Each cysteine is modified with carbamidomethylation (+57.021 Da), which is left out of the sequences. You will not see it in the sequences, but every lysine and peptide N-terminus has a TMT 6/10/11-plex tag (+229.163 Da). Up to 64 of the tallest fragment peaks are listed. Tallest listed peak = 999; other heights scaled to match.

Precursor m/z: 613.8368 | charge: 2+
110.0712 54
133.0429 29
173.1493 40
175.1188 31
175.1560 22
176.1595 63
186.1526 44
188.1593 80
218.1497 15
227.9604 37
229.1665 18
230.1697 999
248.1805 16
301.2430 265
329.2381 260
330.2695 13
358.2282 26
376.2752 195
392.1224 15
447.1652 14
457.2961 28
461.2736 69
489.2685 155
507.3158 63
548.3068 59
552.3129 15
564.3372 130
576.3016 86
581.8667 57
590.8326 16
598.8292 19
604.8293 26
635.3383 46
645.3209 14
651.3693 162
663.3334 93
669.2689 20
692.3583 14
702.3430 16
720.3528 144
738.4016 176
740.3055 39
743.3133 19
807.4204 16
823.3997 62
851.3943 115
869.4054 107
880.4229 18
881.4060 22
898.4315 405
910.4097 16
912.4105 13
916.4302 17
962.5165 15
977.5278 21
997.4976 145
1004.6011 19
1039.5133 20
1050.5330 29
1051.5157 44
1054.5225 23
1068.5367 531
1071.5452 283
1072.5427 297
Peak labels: y1 +K at 376.2752; y2 +M at 507.3158; y3 +G at 564.3372; y4 +S at 651.3693; y5 +S at 738.4016; y6 +C at 898.4315; b1 +V at 329.2381; b2 +C at 489.2685; b3 +S at 576.3016; b4 +S at 663.3334; b5 +G at 720.3528; b6 +M at 851.3943; y6-H2O at 880.4229; y6-NH3 at 881.4060; b4-H2O at 645.3209; b5-H2O at 702.3430; a1 at 301.2430; a2 at 461.2736; a3 at 548.3068; a4 at 635.3383; a5 at 692.3583; a6 at 823.3997; precursor-H2O^2 at 604.8293; internal-CSSG at 392.1224; C(cam) immonium at 133.0429; cleaved tag at 230.1697
Possible peptides:
1. VCSSGMK (prob. 99%)
Formula: C45[13C]8H93N11[15N]2O15S2
Calculated mass: 1225.6565 Da
Share of listed intensity explained: 61%
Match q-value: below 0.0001
Organism: Drosophila melanogaster

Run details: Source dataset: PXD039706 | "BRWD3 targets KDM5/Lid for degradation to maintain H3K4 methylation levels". The material is from Drosophila melanogaster. Sample conditions: material: embryos; time: 18-24 h after egg laying; extract: anti-HA immunoprecipitation; mixed conditions: BRWD3-HA IP and Oregon-R control IP, 3 replicates each. Digest: trypsin. Measured on Orbitrap Fusion (HCD).